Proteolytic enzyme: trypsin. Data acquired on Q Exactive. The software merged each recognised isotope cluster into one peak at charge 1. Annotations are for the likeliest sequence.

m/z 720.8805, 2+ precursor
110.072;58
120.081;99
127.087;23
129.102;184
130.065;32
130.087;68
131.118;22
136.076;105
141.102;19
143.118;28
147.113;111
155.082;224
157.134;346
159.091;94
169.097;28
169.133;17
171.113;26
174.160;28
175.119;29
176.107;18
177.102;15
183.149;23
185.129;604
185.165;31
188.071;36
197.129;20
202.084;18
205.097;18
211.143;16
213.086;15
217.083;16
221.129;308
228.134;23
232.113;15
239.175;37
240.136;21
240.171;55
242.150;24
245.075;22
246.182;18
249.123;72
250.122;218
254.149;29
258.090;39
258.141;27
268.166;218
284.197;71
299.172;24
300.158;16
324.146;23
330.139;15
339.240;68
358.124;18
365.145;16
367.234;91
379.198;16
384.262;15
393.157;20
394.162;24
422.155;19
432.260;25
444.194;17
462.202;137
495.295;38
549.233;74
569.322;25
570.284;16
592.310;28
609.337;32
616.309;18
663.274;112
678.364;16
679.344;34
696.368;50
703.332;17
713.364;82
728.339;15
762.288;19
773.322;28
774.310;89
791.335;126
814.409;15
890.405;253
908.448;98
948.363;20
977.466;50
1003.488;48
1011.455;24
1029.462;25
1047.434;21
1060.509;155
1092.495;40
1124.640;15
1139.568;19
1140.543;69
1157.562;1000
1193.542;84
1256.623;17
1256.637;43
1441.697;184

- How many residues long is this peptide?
  Residues: 14.

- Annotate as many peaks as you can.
  127.087 is int(PG-28); 129.102 is y1-18; 130.087 is y1-17; 143.118 is int(GI-28); 147.113 is y1; 155.082 is int(PG); 157.134 is a2; 169.133 is int(VP-28); 171.113 is int(GI); 185.129 is b2; 197.129 is int(VP); 202.084 is int(NS); 213.086 is int(PD); 228.134 is int(VQ); 232.113 is y2-18; 250.122 is y2; 254.149 is int(VPG); 268.166 is int(PGI); 284.197 is b3; 330.139 is int(QNS); 365.145 is y3; 367.234 is int(IVPG); 444.194 is y4-18; 462.202 is y4; 495.295 is int(PGIVQ); 549.233 is y5; 570.284 is y11-18^2; 609.337 is int(PGIVQN); 663.274 is y6; 773.322 is y7-18; 774.310 is y7-17; 791.335 is y7; 890.405 is y8; 1003.488 is y9; 1060.509 is y10; 1140.543 is y11-17; 1157.562 is y11; 1256.637 is y12

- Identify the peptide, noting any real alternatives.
  1. AIVPGIVQNSPDCK	99%

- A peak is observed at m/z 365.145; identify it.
  m/z 365.145 is identified as y3, representing the last 3 residues (DCK), charge 1+.

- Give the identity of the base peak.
  The signal at m/z 1157.562 is annotated y11: the last 11 residues (PGIVQNSPDCK), charge 1+.

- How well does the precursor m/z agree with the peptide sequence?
  Referenced to the computed m/z of 720.8794, the error is +1.5 ppm.